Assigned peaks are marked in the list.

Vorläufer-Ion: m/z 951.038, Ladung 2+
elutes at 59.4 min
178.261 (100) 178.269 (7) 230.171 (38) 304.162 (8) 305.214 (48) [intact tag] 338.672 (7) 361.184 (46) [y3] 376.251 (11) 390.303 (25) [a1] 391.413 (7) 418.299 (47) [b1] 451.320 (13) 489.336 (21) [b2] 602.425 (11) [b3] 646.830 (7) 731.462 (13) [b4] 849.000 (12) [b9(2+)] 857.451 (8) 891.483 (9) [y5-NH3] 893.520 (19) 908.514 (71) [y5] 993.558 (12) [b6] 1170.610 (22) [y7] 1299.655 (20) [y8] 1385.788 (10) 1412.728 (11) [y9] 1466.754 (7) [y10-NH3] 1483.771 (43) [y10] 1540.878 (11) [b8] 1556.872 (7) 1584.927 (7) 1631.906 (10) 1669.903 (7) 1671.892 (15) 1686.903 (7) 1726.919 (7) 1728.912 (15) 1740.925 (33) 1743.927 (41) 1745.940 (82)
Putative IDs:
#1 [TMTpro]-IALEFDK[TMTpro]DRAD (confident, 99%)
Mods: a TMTpro tag on the N-terminus and a TMTpro tag on K7; Formula: C72[13C]14H139N17[15N]4O26; Calculated monoisotopic mass: 1900.0551 Da; Matched intensity: 48%; Cleavages seen: 7 of 10; Organism: Mus musculus; Residues the ladder does not order: F5-D6, K7-D8, A10-D11

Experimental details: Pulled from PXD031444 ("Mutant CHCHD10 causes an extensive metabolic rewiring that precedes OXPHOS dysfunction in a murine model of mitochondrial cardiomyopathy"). Organism of origin: Mus musculus. Sample conditions: material: heart. The protease here was trypsin. Measured on Orbitrap Fusion Lumos (HCD).